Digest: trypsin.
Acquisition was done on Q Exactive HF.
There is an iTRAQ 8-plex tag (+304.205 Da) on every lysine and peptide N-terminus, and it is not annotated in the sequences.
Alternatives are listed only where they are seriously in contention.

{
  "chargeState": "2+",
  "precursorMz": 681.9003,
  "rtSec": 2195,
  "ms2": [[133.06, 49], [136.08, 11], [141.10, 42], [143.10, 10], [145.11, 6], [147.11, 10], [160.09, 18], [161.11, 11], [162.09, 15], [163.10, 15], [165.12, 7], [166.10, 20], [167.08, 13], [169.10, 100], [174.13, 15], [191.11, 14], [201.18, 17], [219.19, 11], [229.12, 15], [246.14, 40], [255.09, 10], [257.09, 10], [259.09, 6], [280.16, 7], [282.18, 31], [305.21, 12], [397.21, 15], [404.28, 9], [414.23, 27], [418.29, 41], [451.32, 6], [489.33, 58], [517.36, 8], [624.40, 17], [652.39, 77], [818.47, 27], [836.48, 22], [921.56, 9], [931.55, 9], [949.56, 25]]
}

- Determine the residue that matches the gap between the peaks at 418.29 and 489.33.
  Between the peaks lies a gap of 71.04, matching alanine (A), for which the residue mass is 71.04.

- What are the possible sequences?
  1) LAYPSLPALN, 99%

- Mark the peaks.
  169.10  internal PA
652.39  b3
489.33  b2
133.06  y1
141.10  internal PA-CO
418.29  b1
246.14  y2
282.18  internal LPA
414.23  y4
818.47  b5-H2O
949.56  b6
836.48  b5
624.40  a3
229.12  y2-NH3
397.21  y4-NH3
305.21  tag ion
136.08  immonium Y
921.56  a6
931.55  b6-H2O